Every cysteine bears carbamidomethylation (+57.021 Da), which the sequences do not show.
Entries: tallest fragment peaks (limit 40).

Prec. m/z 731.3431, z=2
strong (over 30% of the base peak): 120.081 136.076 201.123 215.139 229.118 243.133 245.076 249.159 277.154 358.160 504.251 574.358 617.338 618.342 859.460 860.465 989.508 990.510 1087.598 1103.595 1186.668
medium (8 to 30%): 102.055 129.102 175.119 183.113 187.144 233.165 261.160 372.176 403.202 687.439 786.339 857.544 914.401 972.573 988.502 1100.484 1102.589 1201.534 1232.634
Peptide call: FLTWQFDGEYR [secure]
Modified residues: none | Elemental formula: C70H92N16O19 | Calculated mass: 1460.6725 Da | Precursor error: -0.6 ppm | Bonds covered: 5 of 10 | Protein match: Mitochondrial import receptor subunit TOM40B (TOMM40L, Q969M1) | Organism: Homo sapiens
Interpreted peaks:
ion	m/z
imm. Y	136.076
imm. F	120.081
a2	233.165
y1	175.119
imm. E	102.055
y7	914.401
y9	1201.534
y6	786.339
b2	261.160
y8	1100.484
Likely also present: LDELEELLTNNR, charge 2, m/z 729.88; its peaks: b2 229.118, b3 358.160, y3 403.202, y4 504.251, y5 617.338, y7 859.460, y8 988.502

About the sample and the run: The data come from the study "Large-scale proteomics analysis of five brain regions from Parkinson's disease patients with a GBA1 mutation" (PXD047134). Sample from Homo sapiens. Non-targeted proteomics of post-mortem brain tissue from Parkinson's disease patients with a GBA1 mutation, idiopathic Parkinson's disease patients and matched controls. The study asks how protein levels and pathways differ between these groups across five brain regions. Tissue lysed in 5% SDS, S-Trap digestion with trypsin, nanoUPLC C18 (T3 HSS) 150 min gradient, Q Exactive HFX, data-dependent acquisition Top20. Sample details: material: brain tissue; clinical group: idiopathic Parkinson's disease. enzyme=trypsin. Fragmentation | HCD.